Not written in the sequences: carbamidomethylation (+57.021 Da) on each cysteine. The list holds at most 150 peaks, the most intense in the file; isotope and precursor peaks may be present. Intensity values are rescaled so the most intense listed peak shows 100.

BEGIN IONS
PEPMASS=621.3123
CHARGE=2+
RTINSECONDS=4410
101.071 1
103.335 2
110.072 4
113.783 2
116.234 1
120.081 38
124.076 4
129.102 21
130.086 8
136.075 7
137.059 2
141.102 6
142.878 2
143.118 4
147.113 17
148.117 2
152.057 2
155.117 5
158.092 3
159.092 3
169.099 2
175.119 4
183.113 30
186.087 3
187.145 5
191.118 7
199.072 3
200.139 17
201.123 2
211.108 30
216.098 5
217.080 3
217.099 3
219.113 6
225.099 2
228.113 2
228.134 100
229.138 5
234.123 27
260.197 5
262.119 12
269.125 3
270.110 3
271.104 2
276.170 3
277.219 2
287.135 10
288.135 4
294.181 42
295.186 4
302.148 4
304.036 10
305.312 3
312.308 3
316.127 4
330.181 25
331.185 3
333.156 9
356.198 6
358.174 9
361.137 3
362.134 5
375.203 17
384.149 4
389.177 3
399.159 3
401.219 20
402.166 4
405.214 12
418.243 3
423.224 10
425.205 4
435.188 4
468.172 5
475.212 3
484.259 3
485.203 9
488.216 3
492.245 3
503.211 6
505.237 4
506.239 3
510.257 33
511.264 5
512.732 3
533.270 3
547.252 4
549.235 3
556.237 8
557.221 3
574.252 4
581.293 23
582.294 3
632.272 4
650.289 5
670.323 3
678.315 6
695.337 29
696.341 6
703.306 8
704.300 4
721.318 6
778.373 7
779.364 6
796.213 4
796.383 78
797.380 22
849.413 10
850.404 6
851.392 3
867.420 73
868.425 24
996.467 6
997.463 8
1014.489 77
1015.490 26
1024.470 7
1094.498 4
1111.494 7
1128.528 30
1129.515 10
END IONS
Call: INFATNASEFK (secure, 99%)
PTMs: none; Monoisotopic mass: 1240.6088 Da; Matched intensity: 72%; Observed mass: 1240.610 Da
Ion assignments: 120.081 is imm(F); 129.102 is y_1-18; 130.086 is y_1-17; 147.113 is y_1; 148.117 is y_1+i; 158.092 is internal-NA-28; 186.087 is internal-NA; 191.118 is internal-FA-28; 199.072 is internal-SE-18; 200.139 is a_2; 211.108 is b_2-17; 216.098 is internal-TN; 217.080 is internal-SE; 219.113 is internal-FA; 228.134 is b_2; 229.138 is b_2+i; 234.123 is internal-NF-28; 262.119 is internal-NF; 269.125 is internal-ATN-18; 276.170 is y_2-18; 287.135 is internal-ATN; 288.135 is internal-ATN+i; 294.181 is y_2; 295.186 is y_2+i; 333.156 is internal-NFA; 358.174 is b_3-17; 375.203 is b_3; 405.214 is y_3-18; 423.224 is y_3; 425.205 is y_8-18^2; 435.188 is internal-ASEF; 492.245 is y_4-18; 510.257 is y_4; 511.264 is y_4+i; 581.293 is y_5; 582.294 is y_5+i; 678.315 is y_6-17; 695.337 is y_6; 696.341 is y_6+i; 778.373 is y_7-18; 779.364 is y_7-17; 796.383 is y_7; 797.380 is y_7+i; 849.413 is y_8-18; 867.420 is y_8; 868.425 is y_8+i; 997.463 is y_9-17; 1014.489 is y_9; 1015.490 is y_9+i; 1128.528 is y_10

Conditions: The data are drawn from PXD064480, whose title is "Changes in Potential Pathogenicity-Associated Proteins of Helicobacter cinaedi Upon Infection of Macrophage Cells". organism=Helicobacter cinaedi CCUG 18818 = ATCC BAA-847. Sample conditions: strain: ATCC BAA-847. Digestion was done with trypsin. Data acquired on Q Exactive HF.